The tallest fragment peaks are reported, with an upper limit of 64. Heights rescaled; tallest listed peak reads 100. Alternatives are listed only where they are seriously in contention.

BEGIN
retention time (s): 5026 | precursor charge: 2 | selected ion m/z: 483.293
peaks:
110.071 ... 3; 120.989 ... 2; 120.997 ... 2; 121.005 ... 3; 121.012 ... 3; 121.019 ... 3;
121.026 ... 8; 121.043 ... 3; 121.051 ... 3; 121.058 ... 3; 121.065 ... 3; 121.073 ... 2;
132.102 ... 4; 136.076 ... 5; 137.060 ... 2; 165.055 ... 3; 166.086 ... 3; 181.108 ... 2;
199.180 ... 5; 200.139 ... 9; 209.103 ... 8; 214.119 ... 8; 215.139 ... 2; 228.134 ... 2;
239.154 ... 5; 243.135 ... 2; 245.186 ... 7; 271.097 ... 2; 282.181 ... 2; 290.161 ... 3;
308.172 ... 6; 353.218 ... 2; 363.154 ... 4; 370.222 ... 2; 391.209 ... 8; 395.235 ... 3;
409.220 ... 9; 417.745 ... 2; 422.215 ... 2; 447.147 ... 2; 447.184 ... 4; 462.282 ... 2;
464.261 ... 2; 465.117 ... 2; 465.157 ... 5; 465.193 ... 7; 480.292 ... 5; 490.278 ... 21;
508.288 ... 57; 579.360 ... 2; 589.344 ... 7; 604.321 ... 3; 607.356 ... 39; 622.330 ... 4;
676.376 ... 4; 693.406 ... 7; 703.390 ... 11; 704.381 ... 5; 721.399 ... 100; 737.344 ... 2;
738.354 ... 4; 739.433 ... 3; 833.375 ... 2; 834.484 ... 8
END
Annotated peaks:
132.102  y1 +L
245.186  y2 +I
209.103  b2 +HA
308.172  b3 +V
409.220  b4 +T
508.288  b5 +V
607.356  b6 +V
721.399  b7 +N
834.484  b8 +I
417.745  b8 2+
290.161  b3-H2O
391.209  b4-H2O
490.278  b5-H2O
589.344  b6-H2O
703.390  b7-H2O
181.108  a2
480.292  a5
579.360  a6
693.406  a7
200.139  NI-CO internal
214.119  VN internal
228.134  NI internal
110.071  imm H
Possible peptides:
#1 HAVTVVNIL, probability 99%
Modifications: none | Chemical formula: C44H76N12O12 | Calculated monoisotopic mass: 964.5706 Da | Explained intensity: 72% | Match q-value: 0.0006 | From protein: Zinc finger protein 106 (ZNF106, Q9H2Y7) | Protein's organism: Homo sapiens | Precursor neutral mass: 964.571 Da | Stretches of unproven order: H1-A2

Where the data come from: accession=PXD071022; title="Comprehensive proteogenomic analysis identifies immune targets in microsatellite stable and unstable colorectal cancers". Species sampled: Homo sapiens. The sample: material: primary tumor tissue (rectum); clinical group: rectum adenocarcinoma; extract: HLA class I peptides (W6/32 immunoprecipitation). No protease was added before measurement. Data acquired on Orbitrap Ascend.